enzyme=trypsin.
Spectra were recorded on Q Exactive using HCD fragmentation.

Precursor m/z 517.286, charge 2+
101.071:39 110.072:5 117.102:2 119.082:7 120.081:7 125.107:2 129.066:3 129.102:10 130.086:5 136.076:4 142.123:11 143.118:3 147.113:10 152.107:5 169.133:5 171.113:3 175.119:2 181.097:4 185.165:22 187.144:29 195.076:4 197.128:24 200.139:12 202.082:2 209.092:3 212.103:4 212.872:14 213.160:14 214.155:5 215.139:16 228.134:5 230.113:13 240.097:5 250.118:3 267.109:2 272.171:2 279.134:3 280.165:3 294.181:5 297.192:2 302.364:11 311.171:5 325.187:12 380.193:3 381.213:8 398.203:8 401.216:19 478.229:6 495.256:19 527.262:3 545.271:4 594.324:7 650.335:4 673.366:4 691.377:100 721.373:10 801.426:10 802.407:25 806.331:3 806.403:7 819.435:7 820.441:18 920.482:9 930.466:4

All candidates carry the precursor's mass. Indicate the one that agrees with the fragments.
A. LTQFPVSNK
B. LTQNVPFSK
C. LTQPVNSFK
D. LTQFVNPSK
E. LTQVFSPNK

C, namely LTQPVNSFK. In terms of matched b and y ions, the counts are 5 for A, 6 for B, 9 for C, 5 for D and 5 for E.

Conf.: firm, 99%
Peak labels: imm Q 101.071, imm F 120.081, y1-H2O 129.102, y1-NH3 130.086, y1 147.113, a2 187.144, b2-H2O 197.128, internal NS 202.082, internal TQ-H2O 212.103, b2 215.139, internal TQ 230.113, y2 294.181, internal PVN 311.171, b3-H2O 325.187, y3 381.213, internal PVNS 398.203, y7-H2O²⁺ 401.216, y4-NH3 478.229, y4 495.256, internal PVNSF 545.271, y5 594.324, y6-H2O 673.366, y6 691.377, y7-H2O 801.426, y7-NH3 802.407, y7 819.435, y8 920.482